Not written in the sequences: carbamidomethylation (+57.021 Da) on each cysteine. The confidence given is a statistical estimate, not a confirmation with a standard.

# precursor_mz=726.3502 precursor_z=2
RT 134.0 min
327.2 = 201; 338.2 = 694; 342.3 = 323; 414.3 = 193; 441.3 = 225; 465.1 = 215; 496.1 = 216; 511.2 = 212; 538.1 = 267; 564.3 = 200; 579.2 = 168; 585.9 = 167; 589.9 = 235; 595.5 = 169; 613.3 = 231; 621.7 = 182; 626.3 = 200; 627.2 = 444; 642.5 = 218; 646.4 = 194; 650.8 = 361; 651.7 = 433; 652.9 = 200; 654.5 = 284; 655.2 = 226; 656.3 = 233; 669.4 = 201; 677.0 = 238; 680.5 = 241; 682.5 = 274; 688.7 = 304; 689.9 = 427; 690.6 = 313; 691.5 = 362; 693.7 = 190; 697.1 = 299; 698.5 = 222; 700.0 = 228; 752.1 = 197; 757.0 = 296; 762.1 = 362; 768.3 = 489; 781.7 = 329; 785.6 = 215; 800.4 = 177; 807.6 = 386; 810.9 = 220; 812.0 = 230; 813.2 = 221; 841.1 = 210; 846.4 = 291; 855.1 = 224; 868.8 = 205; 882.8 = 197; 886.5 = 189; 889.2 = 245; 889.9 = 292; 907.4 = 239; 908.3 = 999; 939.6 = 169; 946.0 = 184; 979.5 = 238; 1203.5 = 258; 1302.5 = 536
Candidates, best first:
1) DILMATMLN[Deamidated]GAAVM - uncertain, 55%
2) MILPTGAPSFSEAM - outside chance, 5%
The fragments do not clearly separate these candidates.
Precursor neutral mass: 1450.686 Da
Labelled peaks for the first candidate: 908.3: y9, 1302.5: b13, 627.2: b6-H2O, 807.6: y8, 342.3: b3, 1203.5: b12, 889.2: b8, 979.5: y10

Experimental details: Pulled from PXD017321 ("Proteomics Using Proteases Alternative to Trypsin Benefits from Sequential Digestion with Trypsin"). The sample was sourced from Schizosaccharomyces pombe OY26. Conditions of this sample: strain: oy26; material: whole cell lysate; extract: in-gel digest with AspN. The digesting enzyme was Asp-N. Fragmentation: CID; instrument: LTQ Orbitrap Elite. MS2 resolution: low (0.5 m/z tolerance).